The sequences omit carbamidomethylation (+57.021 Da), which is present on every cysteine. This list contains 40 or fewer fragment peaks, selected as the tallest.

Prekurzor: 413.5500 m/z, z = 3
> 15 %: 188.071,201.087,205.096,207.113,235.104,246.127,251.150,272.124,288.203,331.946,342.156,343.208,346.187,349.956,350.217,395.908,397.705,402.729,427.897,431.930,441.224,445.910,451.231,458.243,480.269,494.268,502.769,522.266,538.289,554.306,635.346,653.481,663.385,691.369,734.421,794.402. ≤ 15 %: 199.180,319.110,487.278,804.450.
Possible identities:
#1 YAAELHLVHW, probability 99%
PTMs: none | Molecular formula: C60H83N15O14 | Theoretical neutral mass: 1237.6244 Da | Precursor mass error: +3.0 ppm | Bond coverage: 8 of 9 | Neutral mass: 1237.628 Da | Residues whose order the peaks leave open: A3-E4
Fragment ions:
  205.096 y1
  207.113 a2
  235.104 b2
  272.124 int(AAE)
  342.156 y2
  346.187 y5^2
  350.217 int(HLV)
  402.729 y6^2
  441.224 y3
  451.231 int(AELH)
  458.243 y7-H2O^2
  487.278 int(HLVH)
  502.769 y8^2
  538.289 y9^2
  554.306 y4
  691.369 y5
  804.450 y6

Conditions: The sample was taken from Homo sapiens. Conditions of this sample: run type: fraction series; material: cell lysate tryptic digest; method: 2D SCX-RP UHPLC-MS/MS, long gradients; fraction: SCX 500 mM salt step. Fragmentation was carried out by HCD.